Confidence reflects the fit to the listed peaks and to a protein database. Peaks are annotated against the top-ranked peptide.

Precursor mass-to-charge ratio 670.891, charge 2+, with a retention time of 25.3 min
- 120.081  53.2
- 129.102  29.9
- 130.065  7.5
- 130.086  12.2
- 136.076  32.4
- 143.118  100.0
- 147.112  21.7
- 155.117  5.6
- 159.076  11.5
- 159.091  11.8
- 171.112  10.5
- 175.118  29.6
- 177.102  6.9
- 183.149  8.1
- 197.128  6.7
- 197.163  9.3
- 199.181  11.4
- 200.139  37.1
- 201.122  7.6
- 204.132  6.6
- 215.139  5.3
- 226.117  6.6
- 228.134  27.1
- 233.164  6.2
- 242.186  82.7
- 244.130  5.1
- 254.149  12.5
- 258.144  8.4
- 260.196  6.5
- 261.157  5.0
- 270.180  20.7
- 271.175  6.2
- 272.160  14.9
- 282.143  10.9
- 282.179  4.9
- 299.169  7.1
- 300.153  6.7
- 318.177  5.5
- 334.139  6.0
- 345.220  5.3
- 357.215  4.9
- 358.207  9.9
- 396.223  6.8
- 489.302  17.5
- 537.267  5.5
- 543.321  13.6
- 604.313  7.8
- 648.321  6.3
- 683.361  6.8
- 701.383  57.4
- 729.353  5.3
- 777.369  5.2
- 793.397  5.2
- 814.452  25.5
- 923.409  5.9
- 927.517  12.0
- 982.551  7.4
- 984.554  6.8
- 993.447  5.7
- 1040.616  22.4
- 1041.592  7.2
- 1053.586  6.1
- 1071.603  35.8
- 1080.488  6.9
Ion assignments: 147.112 [y(1) +K], 260.196 [y(2) +L], 489.302 [y(5) +AGT], 701.383 [y(7) +PD], 1071.603 [y(11)], 171.112 [b(1) +[+57.0215]-L], 270.180 [b(2) +V], 357.215 [b(3) +S], 129.102 [y(1)-H2O], 130.086 [y(1)-NH3], 683.361 [y(7)-H2O], 1053.586 [y(11)-H2O], 396.223 [b(4)-H2O], 143.118 [a(1)], 242.186 [a(2)], 159.076 [internal GT], 197.128 [internal TL-H2O], 215.139 [internal TL], 226.117 [internal VSG-H2O], 244.130 [internal VSG], 254.149 [internal GTL-H2O], 258.144 [internal SGL], 272.160 [internal GTL]
Likeliest peptide: [+57.0215]-LVSGLIPDAGTLK
Probability correct: 85%
Other contenders: something else (15%)
Chemical formula: C60H105N15O19
Monoisotopic mass: 1339.7711 Da
Backbone bonds with an ion: 7 of 12
Order not shown by the fragments: G4-I6, P7-D8, A9-T11

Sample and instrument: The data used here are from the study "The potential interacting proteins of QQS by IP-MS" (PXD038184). The sample is from Arabidopsis thaliana. Conditions of this sample: material: anthers; time: flower stage 12-15; extract: immunoprecipitate. Cleaved with trypsin. Tandem mass spectra were obtained on LTQ by means of HCD fragmentation.